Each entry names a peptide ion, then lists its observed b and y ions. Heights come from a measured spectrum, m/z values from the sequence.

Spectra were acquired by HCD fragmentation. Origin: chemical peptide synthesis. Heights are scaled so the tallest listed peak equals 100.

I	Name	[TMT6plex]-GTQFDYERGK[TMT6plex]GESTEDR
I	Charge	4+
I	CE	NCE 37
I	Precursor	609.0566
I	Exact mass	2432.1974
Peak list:
175.12(90.9) y1
287.19(4.5) b1
290.15(54.5) y2
388.24(13.6) b2
455.24(13.6) y10³⁺
516.30(36.4) b3
552.61(100.0) y12³⁺
604.31(31.8) y9²⁺
607.27(13.6) y5
613.80(4.5) b8²⁺
663.37(13.6) b4
672.35(4.5) b14³⁺
715.36(36.4) b15³⁺
716.34(13.6) y16³⁺
753.70(68.2) b16³⁺
778.39(86.4) b5
793.33(9.1) y7
1070.50(4.5) b7

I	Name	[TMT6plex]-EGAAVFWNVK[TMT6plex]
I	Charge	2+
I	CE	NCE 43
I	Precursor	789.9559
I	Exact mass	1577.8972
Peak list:
359.21(31.0) b1
376.28(53.0) y1
416.23(29.0) b2
475.34(22.0) y2
487.27(68.0) b3
558.31(100.0) b4
589.39(21.0) y3
657.38(62.0) b5
775.47(13.0) y4
804.45(31.0) b6
922.53(10.0) y5
990.52(4.0) b7
1021.60(2.0) y6
1092.64(1.0) y7
1104.57(7.0) b8
1203.64(1.0) b9
1220.70(1.0) y9

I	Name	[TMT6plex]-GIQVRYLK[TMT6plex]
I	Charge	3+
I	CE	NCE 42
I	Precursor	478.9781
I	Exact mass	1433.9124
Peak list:
287.19(33.0) b1
376.28(98.0) y1
392.26(28.0) b5²⁺
400.28(81.0) b2
404.77(2.0) y4²⁺
454.30(5.0) y5²⁺
473.79(6.0) b6²⁺
489.36(69.0) y2
518.33(6.0) y6²⁺
528.33(100.0) b3
530.33(8.0) b7²⁺
574.87(6.0) y7²⁺
627.40(25.0) b4
652.42(49.0) y3
1059.65(2.0) b7